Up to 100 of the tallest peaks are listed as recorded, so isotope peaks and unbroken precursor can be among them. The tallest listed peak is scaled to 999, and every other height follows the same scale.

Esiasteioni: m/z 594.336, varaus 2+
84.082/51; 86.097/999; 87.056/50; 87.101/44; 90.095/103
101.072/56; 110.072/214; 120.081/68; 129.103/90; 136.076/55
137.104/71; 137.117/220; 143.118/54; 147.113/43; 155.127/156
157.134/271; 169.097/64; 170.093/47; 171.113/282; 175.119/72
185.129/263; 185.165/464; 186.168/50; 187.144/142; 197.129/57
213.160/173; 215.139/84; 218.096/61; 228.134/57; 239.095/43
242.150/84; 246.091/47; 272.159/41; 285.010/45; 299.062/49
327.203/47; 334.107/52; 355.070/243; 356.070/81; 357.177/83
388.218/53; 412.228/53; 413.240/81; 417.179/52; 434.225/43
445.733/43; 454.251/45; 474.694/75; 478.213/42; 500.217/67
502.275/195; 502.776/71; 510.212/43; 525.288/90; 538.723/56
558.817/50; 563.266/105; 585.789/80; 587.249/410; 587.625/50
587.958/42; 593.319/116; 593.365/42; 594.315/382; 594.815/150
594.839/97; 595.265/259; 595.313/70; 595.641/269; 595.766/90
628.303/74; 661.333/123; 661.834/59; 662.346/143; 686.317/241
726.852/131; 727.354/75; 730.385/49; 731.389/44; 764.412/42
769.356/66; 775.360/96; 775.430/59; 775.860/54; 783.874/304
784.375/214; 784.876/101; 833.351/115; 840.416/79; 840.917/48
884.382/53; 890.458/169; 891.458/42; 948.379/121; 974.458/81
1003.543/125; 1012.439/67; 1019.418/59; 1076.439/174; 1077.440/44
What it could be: {"ALIDLHANANK[Label:13C(6)15N(2)]": "99%"}
PTMs: a heavy SILAC label on K11 | Chemical formula: C45[13C]6H86N14[15N]2O16 | Cleavages seen: 8 of 10 | Precursor neutral mass: 1186.657 Da
Matched peaks: L/I immonium 86.10, a2 157.13, b2 185.13, y1-H2O 137.12, H immonium 110.07, y9++ 502.28, y8 890.46, y1 155.13, y6 662.35, y9 1003.54, y5 525.29, b4 413.24, y9++ M+1 502.78, y7 775.43, y7++ 388.22, N immonium 87.06, y10++ 558.82, y4 454.25, L/I immonium M+1 87.10, y8++ 445.73, y8 M+1 891.46

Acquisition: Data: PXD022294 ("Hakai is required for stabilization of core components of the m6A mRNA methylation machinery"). Organism(s): Drosophila melanogaster. Sample details: strain: S2R+; material: cells; silac mix: Hakai knockdown (heavy) vs lacZ control knockdown (light), forward. Cleavage enzyme: trypsin. Fragmentation by HCD; spectra measured on Q Exactive Plus.